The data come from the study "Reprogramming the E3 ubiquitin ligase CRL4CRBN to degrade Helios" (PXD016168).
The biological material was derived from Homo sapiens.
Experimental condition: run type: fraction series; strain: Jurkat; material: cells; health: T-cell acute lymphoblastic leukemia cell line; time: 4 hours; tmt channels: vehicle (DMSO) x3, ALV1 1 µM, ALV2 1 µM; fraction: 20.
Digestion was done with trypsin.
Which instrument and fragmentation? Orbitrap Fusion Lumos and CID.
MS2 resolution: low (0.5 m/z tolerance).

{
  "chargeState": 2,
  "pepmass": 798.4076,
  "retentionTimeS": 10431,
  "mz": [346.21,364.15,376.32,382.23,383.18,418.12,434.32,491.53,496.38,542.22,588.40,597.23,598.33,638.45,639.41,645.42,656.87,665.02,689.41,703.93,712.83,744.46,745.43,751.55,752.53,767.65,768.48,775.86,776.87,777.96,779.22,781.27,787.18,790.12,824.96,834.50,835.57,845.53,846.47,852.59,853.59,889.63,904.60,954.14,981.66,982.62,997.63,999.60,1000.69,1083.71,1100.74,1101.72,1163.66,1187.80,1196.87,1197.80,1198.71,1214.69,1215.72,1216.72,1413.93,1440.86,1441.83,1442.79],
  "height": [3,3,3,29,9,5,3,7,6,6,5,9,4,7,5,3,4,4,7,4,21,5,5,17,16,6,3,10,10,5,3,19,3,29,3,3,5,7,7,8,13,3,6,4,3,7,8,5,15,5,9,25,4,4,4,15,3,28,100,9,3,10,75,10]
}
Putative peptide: [+229.1629]-GFGFITFTNPEH, probability 0.99
Modified residues: a TMT 6/10/11-plex tag on the N-terminus; Formula: C73[13C]4H107N16[15N]O20; Monoisotopic mass: 1594.7983 Da; Share of listed intensity explained: 27%; Bonds covered: 8 of 11; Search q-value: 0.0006; Measured neutral mass: 1594.801 Da; Order not fixed by the main ion series: G1-F2, G3-F4, P10-E11
Peaks accounted for: {"y(3)": 382.23, "y(3) M+1": 383.18, "b(2)": 434.32, "y(4)": 496.38, "y(5)": 597.23, "y(5) M+1": 598.33, "b(4)": 638.45, "y(6)": 744.46, "b(5)": 751.55, "b(6)-H2O": 834.50, "y(7)": 845.53, "b(6)": 852.59, "b(7)-H2O": 981.66, "b(7)": 999.60, "b(8)": 1100.74, "b(9)-H2O": 1196.87, "b(9)-NH3": 1197.80, "b(9)-NH3 M+1": 1198.71, "b(9)": 1214.69, "b(11)": 1440.86}